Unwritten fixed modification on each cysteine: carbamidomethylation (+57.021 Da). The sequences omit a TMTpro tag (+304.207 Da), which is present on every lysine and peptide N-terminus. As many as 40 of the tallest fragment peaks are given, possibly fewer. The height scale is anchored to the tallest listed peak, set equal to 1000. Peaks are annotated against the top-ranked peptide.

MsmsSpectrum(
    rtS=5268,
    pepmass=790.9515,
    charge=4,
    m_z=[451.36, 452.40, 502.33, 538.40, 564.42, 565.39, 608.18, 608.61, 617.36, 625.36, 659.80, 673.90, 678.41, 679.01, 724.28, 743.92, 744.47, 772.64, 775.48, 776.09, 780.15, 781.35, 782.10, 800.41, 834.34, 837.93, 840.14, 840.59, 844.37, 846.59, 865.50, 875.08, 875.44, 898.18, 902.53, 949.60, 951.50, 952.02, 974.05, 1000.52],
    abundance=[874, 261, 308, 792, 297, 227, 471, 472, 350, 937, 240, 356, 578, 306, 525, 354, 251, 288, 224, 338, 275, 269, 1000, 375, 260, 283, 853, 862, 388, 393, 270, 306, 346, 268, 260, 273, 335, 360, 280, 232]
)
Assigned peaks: {"y1+": 451.36, "y2+": 538.40, "y3+": 625.36, "y10++": 837.93, "y13++": 974.05, "b11++": 743.92, "b12++": 800.41, "b13++": 844.37, "b15++": 952.02, "a3+": 617.36, "y1+ iso1": 452.40}
Peptide: LQVELDNVTGLLSQSDSKSSK
Reliability: 0.90
PTMs: only the fixed ones | Error: -1.3 ppm | Bonds covered: 8 of 20 | Measured neutral mass: 3159.777 Da

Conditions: In terms of species, the sample is from Homo sapiens. Sample details: material: cultured cells; mixed conditions: mesothelioma patient-derived cell lines 7T, 8T, 13T and healthy primary control cells. Enzymatic digestion was performed using trypsin. The instrument was Orbitrap Fusion Lumos, and the fragmentation method was CID. Fragments were measured at unit resolution, so match them within 0.5 m/z.